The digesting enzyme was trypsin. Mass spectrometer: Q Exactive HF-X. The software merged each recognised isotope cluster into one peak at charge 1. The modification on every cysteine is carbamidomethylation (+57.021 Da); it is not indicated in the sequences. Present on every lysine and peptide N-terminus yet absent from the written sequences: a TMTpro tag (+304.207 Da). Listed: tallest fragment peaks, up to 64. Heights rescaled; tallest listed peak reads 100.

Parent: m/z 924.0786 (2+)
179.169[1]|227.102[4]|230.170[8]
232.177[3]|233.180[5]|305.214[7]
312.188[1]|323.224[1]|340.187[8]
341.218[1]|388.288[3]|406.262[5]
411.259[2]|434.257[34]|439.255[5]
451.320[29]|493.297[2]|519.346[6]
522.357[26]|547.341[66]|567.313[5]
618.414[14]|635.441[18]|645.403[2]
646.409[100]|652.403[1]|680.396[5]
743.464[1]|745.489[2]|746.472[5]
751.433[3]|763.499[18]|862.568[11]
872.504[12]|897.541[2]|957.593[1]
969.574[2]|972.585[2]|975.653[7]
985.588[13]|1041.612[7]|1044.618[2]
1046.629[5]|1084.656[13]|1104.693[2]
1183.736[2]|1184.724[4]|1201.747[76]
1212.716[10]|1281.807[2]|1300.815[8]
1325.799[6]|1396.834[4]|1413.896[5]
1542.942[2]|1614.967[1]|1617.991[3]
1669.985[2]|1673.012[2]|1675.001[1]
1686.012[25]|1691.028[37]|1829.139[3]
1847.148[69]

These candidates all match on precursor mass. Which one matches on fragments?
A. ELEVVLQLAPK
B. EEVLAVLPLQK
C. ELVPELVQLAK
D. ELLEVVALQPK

The answer is ELVPELVQLAK, option C. Matched b and y ions by option: 6 for A, 4 for B, 20 for C and 6 for D.

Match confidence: very high
Identified fragments: 451.32 = y1, 522.36 = y2, 635.44 = y3, 763.50 = y4, 862.57 = y5, 975.65 = y6, 1104.69 = y7, 1201.75 = y8, 1300.82 = y9, 1413.90 = y10, 434.26 = b1, 547.34 = b2, 646.41 = b3, 743.46 = b4, 872.50 = b5, 985.59 = b6, 1084.66 = b7, 1212.72 = b8, 1325.80 = b9, 1396.83 = b10, 745.49 = y4-H2O, 746.47 = y4-NH3, 1183.74 = y8-H2O, 1184.72 = y8-NH3, 406.26 = a1, 519.35 = a2, 618.41 = a3, 957.59 = a6, 1847.15 = prec, 227.10 = internal PE, 340.19 = internal PEL, 341.22 = internal LVQ, 439.26 = internal LVPE, 567.31 = internal PELVQ, 680.40 = internal PELVQL, 305.21 = whole tag